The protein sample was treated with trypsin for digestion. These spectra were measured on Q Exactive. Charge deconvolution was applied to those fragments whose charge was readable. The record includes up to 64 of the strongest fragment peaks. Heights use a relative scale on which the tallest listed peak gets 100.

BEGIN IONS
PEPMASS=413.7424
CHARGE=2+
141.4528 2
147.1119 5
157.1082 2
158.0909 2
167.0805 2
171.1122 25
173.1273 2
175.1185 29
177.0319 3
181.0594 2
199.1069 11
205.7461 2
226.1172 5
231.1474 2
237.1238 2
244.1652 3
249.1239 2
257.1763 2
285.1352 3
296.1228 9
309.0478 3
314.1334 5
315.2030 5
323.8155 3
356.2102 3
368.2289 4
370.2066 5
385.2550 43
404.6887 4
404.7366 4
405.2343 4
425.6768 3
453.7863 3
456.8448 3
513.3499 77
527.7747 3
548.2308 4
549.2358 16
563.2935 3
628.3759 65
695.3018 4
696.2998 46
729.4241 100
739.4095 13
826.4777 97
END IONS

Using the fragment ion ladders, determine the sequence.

The uncharged mass of the precursor at m/z 413.7424 (2+) is 825.470 Da.

y series, reading in from the C-terminus, initial value water plus a proton (19.018):
y1 175.1185: +156.1007 = R
y3 385.2550: +210.1365 = maybe L/I + P; order not shown
y4 513.3499: +128.0949 = K
y5 628.3759: +115.0260 = D
y6 729.4241: +101.0482 = T
From the last y ion to the intact peptide (MH+): 97.05 = P

b ladder from the N-terminus, baseline proton = 1.007:
b2 199.1069: +198.0996 = maybe P + T; order not shown
b3 314.1334: +115.0265 = D

The steps fix PTDK(210.1365 Da)R, where a mass stands for residues that they leave open.

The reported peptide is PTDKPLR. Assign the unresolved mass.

- PL: calculated 210.137, observed 210.1365
Whole peptide: calculated 825.471 Da, measured 825.470.

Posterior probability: 0.99
Peak identities:
  729.4241 y6
  826.4777 prec
  513.3499 y4
  628.3759 y5
  385.2550 y3
  175.1185 y1
  171.1122 a2
  199.1069 b2
  296.1228 b3-H2O
  314.1334 b3
  368.2289 y3-NH3
  404.7366 prec-H2O²⁺
  356.2102 y6-H2O²⁺
  257.1763 y4²⁺
  157.1082 y1-H2O
  158.0909 y1-NH3